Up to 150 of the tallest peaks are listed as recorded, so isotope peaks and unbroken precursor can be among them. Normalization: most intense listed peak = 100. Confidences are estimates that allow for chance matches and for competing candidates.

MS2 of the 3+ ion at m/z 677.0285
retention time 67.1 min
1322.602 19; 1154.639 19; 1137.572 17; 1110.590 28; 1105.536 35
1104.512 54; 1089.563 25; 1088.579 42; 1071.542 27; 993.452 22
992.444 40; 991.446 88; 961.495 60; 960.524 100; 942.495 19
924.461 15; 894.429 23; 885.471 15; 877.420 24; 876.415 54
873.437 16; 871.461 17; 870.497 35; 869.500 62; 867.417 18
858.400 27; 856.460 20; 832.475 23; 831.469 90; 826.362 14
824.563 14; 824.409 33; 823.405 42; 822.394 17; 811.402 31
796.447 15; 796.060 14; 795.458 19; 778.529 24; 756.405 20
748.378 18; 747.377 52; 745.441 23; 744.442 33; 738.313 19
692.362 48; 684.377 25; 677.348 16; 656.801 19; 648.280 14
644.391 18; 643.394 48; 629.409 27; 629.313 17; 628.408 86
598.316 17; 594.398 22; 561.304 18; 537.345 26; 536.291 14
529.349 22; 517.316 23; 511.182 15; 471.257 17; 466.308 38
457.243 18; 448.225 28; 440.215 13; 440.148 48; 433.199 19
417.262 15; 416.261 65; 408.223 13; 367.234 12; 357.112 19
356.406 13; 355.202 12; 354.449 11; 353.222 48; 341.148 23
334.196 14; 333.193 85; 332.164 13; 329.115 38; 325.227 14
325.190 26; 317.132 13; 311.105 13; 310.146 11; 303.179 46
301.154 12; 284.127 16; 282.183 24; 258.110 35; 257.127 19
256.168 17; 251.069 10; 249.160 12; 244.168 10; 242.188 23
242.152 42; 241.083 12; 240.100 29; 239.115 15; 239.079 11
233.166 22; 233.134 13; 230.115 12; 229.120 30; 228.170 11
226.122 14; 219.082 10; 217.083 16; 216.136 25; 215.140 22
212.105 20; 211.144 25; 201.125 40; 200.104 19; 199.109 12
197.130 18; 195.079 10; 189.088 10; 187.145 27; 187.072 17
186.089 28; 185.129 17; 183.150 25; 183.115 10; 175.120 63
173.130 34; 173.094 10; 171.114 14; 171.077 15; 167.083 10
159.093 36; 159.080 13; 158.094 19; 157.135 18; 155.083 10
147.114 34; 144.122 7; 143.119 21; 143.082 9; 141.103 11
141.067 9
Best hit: IKPLAALAM(+15.99)IDEGELDWK (high)
Mods: oxidation on M9
Formula: C92H149N21O28S
Theoretical neutral mass: 2028.0602 Da
Precursor error: +1.7 ppm
Cleavages seen: 12 of 17
Order not fixed by the main ion series: I1-K2, P3-A6, G13-E14
Ions assigned: 991.446 [y8]; 333.193 [y2]; 1104.512 [y9]; 876.415 [y7]; 747.377 [y6]; 992.444 [y8 13C]; 159.093 [Imm-W]; 147.114 [y1]; 448.225 [y3]; 858.400 [y7-H2O]; 778.529 [b8]; 877.420 [y7 13C]; 242.188 [b2]; 594.398 [b6]; 993.452 [y8 13C2]; 1322.602 [y11]; 561.304 [y4]; 748.378 [y6 13C]; 334.196 [y2 13C]

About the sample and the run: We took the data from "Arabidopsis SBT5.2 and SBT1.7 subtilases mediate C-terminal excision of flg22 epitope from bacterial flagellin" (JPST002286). The sample: organism: Arabidopsis thaliana; strain: Columbia; material: submerged culture medium; genotype: wild type; medium: B5 liquid medium with 1% sucrose; extract: Lys-C/trypsin digest. Peptides were produced with trypsin as the protease. Which instrument and fragmentation? Q Exactive and HCD.